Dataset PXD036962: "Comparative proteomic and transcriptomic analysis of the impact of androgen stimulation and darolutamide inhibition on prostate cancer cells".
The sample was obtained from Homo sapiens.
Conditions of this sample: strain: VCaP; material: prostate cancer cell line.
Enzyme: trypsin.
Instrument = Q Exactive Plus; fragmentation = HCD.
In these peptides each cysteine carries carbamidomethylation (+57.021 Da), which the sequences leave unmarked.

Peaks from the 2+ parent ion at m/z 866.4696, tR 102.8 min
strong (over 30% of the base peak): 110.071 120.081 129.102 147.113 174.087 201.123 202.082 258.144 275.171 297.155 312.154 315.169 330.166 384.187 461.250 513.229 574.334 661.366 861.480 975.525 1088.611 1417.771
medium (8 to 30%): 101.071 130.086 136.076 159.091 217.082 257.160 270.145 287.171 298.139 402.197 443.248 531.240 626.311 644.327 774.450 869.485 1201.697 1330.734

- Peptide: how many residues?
  Residue count: 15.

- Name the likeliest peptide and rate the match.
  * NSLSEILNSISLWQK (prob. 99%)

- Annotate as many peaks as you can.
  101.071 [imm Q], 129.102 [y1-H2O], 130.086 [y1-NH3], 147.113 [y1], 159.091 [imm W], 174.087 [a2], 201.123 [int SL], 202.082 [b2], 217.082 [int SE], 257.160 [y2-H2O], 258.144 [y2-NH3], 275.171 [y2], 287.171 [a3], 297.155 [b3-H2O], 298.139 [b3-NH3], 312.154 [int LSE-H2O], 315.169 [b3], 330.166 [int LSE], 384.187 [b4-H2O], 402.197 [b4], 443.248 [int LSEI], 461.250 [y3], 513.229 [b5-H2O], 531.240 [b5], 574.334 [y4], 626.311 [b6-H2O], 644.327 [b6], 661.366 [y5], 774.450 [y6], 861.480 [y7], 975.525 [y8], 1088.611 [y9], 1201.697 [y10], 1330.734 [y11], 1417.771 [y12]

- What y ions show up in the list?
  y1, y2, y3, y4, y5, y6, y7, y8, y9, y10, y11 and y12.